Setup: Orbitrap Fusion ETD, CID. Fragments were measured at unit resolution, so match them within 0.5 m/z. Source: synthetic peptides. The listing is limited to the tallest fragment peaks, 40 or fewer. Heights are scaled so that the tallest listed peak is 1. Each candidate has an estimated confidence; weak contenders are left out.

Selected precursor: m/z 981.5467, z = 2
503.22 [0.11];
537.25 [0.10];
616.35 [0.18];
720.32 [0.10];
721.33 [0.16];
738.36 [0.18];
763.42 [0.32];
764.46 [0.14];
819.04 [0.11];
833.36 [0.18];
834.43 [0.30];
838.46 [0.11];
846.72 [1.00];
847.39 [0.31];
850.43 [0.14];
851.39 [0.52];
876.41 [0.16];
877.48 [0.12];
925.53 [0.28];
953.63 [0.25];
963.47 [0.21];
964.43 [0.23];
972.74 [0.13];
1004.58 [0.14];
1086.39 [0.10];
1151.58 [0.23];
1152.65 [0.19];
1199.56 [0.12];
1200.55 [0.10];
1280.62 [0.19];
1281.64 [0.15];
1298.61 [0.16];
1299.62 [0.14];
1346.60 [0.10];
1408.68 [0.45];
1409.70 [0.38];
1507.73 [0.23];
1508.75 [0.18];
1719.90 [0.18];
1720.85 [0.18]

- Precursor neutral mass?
  A neutral mass of 1961.079 Da follows from (m/z − 1.00728) × 2.

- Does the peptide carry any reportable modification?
  The answer is no.

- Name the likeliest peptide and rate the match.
  LNNLVQEFQIFLENLK 90%

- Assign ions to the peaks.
  503.22 = y4; 537.25 = b5-NH3; 616.35 = y5; 763.42 = y6; 764.46 = y6 iso1; 876.41 = y7; 877.48 = y7 iso1; 972.74 = precursor-H2O++; 1004.58 = y8; 1086.39 = b9; 1151.58 = y9; 1152.65 = y9 iso1; 1199.56 = b10; 1200.55 = b10 iso1; 1280.62 = y10; 1281.64 = y10 iso1; 1346.60 = b11; 1408.68 = y11; 1409.70 = y11 iso1; 1507.73 = y12; 1508.75 = y12 iso1